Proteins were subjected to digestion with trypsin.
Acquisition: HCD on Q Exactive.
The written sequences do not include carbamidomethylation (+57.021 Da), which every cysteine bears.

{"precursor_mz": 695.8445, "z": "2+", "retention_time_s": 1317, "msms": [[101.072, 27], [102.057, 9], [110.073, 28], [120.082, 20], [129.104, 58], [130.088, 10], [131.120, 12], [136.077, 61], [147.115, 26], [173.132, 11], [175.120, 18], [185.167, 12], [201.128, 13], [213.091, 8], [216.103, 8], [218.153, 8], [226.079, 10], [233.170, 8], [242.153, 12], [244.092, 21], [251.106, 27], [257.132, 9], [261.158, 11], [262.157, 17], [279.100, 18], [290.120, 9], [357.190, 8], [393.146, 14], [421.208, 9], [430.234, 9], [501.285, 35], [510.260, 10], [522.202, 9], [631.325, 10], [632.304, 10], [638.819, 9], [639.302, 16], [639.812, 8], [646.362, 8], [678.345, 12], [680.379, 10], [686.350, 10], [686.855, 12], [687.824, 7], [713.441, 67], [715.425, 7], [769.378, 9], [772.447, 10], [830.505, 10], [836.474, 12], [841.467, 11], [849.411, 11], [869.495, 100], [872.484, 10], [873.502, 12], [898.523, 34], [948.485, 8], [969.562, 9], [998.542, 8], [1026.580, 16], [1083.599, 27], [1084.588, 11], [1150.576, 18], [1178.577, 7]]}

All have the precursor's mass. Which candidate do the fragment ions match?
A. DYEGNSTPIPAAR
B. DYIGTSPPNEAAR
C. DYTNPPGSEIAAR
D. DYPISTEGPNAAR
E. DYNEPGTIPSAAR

E, DYNEPGTIPSAAR.

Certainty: very strong
Peaks accounted for: 102.057 imm. E; 136.077 imm. Y; 175.120 y(1); 251.106 a(2); 279.100 b(2); 393.146 b(3); 501.285 y(5); 715.425 y(7); 772.447 y(8); 869.495 y(9); 998.542 y(10)